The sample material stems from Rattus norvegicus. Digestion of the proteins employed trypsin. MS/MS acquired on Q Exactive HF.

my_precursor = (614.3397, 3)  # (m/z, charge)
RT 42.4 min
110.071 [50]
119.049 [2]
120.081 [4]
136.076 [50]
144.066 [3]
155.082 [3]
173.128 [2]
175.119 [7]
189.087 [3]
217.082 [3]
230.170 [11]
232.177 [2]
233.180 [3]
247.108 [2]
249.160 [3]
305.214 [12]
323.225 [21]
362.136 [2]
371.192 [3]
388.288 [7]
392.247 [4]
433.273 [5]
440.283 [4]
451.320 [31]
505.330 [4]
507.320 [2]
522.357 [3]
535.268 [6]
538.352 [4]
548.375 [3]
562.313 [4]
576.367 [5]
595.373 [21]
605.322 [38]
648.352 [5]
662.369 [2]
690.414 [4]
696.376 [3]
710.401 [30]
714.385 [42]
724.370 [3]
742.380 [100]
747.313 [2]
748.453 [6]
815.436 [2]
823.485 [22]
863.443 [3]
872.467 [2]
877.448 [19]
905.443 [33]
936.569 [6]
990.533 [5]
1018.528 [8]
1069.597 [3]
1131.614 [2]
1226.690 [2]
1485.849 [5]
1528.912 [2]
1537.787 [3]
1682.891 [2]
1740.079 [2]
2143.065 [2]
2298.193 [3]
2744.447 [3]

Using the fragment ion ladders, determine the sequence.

Since the precursor at m/z 614.3397 has charge 3+, its neutral mass is 1839.997 Da.

Series: y; read from: C-terminus; start: water plus a proton (19.018):
y1 451.320: +432.302 = K(+304.21)
y2 538.352: +87.032 = S
y3 595.373: +57.021 = G
y4 710.401: +115.028 = tentatively D
y5 823.485: +113.084 = L/I
y6 936.569: +113.084 = L/I
Mass difference, last y ion to MH+: 904.44 = unidentified residues

Take a proton (1.007) as the start and read the b series from the N-terminus:
b1 433.273: +432.266 = Q with the terminal +304.21
b3 605.322: +172.049 = a gap that could be D + G
b4 742.380: +137.058 = H
b5 905.443: +163.063 = Y
b6 1018.528: +113.085 = L/I
b7 1131.614: +113.086 = L/I

These singly charged ions give only part of the sequence: (tmtpro)-Q<172.049>HYLL<115.028>GSK(tmtpro). Any L could be I.

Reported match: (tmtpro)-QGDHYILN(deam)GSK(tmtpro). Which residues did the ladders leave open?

The gap of 172.049 is GD, calculated 172.048.
The gap of 115.028 is N(deam), calculated 115.027.
The peptide's calculated mass is 1839.998 Da.

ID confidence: 99%
Peak labels:
742.380 b4
110.071 immonium H
136.076 immonium Y
714.385 a4
605.322 b3
905.443 b5
451.320 y1
710.401 y4
823.485 y5
595.373 y3
877.448 a5
305.214 cleaved tag
1018.528 b6
936.569 y6
990.533 a6
433.273 b1
538.352 y2
724.370 b4-H2O
1131.614 b7